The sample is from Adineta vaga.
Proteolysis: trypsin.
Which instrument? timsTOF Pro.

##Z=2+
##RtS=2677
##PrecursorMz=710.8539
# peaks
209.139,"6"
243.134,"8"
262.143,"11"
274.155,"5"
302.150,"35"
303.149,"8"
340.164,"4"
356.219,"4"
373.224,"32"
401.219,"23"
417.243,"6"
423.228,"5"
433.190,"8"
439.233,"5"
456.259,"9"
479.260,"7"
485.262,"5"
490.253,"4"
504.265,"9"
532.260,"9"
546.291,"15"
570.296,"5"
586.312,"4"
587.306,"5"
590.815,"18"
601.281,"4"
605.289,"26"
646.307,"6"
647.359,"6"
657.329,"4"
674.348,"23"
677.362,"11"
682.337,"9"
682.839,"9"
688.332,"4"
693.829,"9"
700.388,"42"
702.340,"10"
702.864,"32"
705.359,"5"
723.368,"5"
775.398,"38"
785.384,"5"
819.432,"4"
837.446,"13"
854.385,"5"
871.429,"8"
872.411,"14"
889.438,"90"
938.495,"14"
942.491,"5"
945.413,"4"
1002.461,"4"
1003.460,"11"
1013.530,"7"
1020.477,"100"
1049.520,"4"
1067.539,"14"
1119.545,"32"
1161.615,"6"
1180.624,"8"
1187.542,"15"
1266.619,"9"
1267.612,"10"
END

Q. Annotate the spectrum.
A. 243.134 internal EI, 274.155 a3, 302.150 b3, 373.224 a4, 401.219 b4, 417.243 y3, 504.265 a5, 532.260 b5, 546.291 y4, 646.307 b6, 657.329 y5-NH3, 674.348 y5, 682.337 y11²⁺, 682.839 y11²⁺+i, 702.340 parent-NH3²⁺, 775.398 y6, 871.429 y7-H2O, 872.411 y7-NH3, 889.438 y7, 1002.461 y8-H2O, 1003.460 y8-NH3, 1020.477 y8, 1119.545 y9, 1266.619 y10, 1267.612 y10+i

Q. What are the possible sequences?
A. GPFVMNTQEEIR - near certain, 99%

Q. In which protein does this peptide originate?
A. Pirin (BJG266_LOCUS25548, A0A814UNH9, Adineta steineri), residues 255 to 266; number of other genes with the same peptide: 6.